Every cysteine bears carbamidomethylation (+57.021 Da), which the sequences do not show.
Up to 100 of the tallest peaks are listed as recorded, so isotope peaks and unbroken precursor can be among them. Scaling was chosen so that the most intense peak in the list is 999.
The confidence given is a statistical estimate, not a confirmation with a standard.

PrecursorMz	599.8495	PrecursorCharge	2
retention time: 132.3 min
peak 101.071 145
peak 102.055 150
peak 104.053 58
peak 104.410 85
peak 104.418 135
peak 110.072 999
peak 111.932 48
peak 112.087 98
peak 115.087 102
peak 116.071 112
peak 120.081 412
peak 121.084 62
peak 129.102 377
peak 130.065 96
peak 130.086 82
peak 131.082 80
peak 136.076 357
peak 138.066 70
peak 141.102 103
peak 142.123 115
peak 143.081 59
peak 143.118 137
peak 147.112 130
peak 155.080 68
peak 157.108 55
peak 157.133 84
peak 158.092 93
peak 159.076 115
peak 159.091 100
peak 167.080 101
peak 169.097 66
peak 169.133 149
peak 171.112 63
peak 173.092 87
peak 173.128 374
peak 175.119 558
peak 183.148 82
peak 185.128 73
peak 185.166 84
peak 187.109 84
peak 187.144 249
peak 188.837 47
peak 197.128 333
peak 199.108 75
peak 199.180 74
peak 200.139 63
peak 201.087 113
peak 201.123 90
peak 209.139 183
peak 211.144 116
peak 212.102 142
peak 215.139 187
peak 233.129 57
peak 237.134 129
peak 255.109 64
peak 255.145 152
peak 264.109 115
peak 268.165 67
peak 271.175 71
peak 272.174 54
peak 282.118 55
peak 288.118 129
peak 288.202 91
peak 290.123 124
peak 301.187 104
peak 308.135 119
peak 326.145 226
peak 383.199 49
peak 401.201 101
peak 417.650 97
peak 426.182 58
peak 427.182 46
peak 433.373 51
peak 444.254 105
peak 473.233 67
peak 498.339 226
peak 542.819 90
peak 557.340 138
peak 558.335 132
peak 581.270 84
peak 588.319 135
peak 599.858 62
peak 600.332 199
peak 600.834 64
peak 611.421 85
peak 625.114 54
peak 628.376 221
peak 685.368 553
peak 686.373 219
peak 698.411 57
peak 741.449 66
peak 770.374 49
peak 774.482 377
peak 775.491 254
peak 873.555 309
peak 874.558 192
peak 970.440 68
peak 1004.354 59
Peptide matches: {"STHVYLPLIR": "secure, 99%"}
Chemical formula: C56H91N15O14; Mass error: -2.1 ppm; Matched intensity: 30%; Backbone bonds with an ion: 6 of 9; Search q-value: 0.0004; Organism: Bordetella bronchiseptica; Observed mass: 1197.684 Da
Peak annotations:
immonium H	110.07
y1	175.12
y6	774.48
immonium Y	136.08
y7	873.56
y6 iso1	775.49
b3	326.15
y4	498.34
y7 iso1	874.56
b3-18	308.14
immonium R-17	112.09
y1-17	158.09
y2	288.20
y5	611.42
y2-17	271.18
y1-18	157.11

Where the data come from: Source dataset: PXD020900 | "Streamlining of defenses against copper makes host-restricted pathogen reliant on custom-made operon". The biological material was derived from Bordetella bronchiseptica. Experimental condition: material: cells; medium: Stainer-Scholte medium. Proteolytic enzyme: trypsin. The instrument in this experiment was Q Exactive.